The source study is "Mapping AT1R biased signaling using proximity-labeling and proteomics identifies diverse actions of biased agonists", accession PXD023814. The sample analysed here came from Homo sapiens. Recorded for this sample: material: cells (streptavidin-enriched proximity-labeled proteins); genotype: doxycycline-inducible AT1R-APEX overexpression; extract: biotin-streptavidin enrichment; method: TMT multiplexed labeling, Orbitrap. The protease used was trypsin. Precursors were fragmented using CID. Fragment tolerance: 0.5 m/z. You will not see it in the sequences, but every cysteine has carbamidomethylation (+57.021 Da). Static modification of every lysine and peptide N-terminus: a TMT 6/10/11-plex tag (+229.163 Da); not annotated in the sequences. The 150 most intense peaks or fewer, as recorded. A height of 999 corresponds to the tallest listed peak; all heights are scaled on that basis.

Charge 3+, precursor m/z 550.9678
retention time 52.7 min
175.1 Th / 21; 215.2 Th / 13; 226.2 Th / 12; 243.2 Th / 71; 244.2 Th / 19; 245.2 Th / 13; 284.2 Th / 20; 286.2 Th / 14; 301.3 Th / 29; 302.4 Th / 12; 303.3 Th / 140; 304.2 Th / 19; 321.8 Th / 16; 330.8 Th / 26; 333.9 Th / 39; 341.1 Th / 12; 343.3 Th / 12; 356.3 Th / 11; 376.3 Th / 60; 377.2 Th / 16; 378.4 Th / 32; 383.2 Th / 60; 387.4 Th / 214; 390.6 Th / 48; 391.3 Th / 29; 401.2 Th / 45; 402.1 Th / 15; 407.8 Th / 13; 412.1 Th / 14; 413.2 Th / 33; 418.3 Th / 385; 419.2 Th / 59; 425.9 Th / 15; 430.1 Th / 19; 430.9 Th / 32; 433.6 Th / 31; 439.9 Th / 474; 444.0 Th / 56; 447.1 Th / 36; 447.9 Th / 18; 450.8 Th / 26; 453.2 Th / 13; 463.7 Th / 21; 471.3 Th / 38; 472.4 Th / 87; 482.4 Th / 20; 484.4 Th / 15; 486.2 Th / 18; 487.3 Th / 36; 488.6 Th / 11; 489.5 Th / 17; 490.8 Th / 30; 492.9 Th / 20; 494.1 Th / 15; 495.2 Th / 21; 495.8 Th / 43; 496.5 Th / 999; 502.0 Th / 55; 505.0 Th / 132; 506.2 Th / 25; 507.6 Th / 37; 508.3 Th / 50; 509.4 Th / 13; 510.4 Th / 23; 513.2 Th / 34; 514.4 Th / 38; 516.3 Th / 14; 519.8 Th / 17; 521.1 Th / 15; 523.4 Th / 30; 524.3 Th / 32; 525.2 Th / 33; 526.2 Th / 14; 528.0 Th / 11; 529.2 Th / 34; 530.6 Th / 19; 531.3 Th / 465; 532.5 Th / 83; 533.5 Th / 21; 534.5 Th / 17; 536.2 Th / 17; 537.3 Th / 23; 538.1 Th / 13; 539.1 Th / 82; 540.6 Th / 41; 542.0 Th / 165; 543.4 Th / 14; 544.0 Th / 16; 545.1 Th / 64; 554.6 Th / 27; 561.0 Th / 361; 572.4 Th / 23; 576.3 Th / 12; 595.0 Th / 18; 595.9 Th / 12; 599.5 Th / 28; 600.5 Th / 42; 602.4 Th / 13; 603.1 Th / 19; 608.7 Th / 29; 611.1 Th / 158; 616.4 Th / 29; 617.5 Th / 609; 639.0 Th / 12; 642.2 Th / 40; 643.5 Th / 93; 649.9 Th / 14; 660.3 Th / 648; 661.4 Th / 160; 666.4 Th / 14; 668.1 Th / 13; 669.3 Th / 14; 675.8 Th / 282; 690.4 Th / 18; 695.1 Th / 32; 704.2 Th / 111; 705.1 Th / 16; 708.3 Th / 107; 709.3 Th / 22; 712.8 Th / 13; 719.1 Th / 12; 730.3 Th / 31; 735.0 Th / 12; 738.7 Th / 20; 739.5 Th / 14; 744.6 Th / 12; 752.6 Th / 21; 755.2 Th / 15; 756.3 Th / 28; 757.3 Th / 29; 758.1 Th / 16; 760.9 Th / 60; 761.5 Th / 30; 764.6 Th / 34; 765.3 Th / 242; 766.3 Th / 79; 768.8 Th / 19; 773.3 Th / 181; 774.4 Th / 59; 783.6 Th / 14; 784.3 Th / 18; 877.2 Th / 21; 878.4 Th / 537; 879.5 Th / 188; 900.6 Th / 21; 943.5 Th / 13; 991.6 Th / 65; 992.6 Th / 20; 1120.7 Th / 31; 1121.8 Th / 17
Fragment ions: 496.5 [b7 2+], 660.3 [y5], 617.5 [b9 2+], 878.4 [b6], 439.9 [b6 2+], 531.3 [y4], 418.3 [y3], 561.0 [b8 2+], 765.3 [b5], 387.4 [y6 2+], 879.5 [b6 M+1], 773.3 [y6], 661.4 [y5 M+1], 303.3 [y2], 708.3 [b4], 472.4 [y8 2+], 532.5 [y4 M+1], 766.3 [b5 M+1], 991.6 [b7], 774.4 [y6 M+1], 419.2 [y3 M+1], 508.3 [b2], 401.2 [y3-NH3], 642.2 [y5-H2O], 1120.7 [b8], 572.4 [y10 2+], 709.3 [b4 M+1], 175.1 [y1], 992.6 [b7 M+1], 1121.8 [b8 M+1], 402.1 [y3-NH3 M+1], 509.4 [b2 M+1]
Candidate peptides:
#1 YDSLGLLELDQR [0.99]
Mods: only the fixed ones
Molecular formula: C70[13C]4H120N17[15N]O24
Calculated mass: 1649.8827 Da
Bond coverage: 9 of 11
From protein: RAC-beta serine/threonine-protein kinase (AKT2, P31751)
Measured neutral mass: 1649.882 Da